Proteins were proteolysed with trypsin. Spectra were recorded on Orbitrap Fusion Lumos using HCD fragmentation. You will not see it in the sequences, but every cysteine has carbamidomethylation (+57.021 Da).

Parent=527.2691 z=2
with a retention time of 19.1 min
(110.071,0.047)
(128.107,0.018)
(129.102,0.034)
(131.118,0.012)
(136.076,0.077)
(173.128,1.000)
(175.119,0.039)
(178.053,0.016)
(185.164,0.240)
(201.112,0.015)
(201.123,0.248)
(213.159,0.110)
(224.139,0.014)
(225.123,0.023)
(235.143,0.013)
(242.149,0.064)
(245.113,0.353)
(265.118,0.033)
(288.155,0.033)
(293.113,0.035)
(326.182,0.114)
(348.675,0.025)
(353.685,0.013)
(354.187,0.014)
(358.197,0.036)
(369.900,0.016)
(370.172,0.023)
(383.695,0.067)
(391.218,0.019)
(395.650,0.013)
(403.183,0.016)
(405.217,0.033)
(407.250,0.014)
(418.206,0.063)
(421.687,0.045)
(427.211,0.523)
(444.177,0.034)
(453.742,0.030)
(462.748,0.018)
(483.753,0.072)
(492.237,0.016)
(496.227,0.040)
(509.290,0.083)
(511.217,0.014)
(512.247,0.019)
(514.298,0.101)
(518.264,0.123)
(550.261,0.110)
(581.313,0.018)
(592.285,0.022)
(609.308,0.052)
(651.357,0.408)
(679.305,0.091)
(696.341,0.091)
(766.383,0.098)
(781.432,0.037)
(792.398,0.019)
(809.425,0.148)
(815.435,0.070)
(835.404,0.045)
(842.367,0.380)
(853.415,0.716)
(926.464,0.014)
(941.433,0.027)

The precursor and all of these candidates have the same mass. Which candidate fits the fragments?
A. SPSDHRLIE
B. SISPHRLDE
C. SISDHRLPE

It is C, SISDHRLPE. The matched b and y ions number 2 for A, 8 for B and 18 for C.

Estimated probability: 0.99
Peak assignments: 110.071 -> imm. H, 173.128 -> a2, 201.123 -> b2, 245.113 -> y2, 288.155 -> b3, 326.182 -> y5^2, 348.675 -> b6^2, 358.197 -> y3, 383.695 -> y6^2, 403.183 -> b4, 405.217 -> b7^2, 407.250 -> int HRL, 418.206 -> y7-H2O^2, 427.211 -> y7^2, 453.742 -> b8^2, 483.753 -> y8^2, 496.227 -> int SDHR, 514.298 -> y4, 518.264 -> precursor-H2O^2, 651.357 -> y5, 696.341 -> b6, 766.383 -> y6, 781.432 -> a7, 792.398 -> b7-NH3, 809.425 -> b7, 835.404 -> y7-H2O, 853.415 -> y7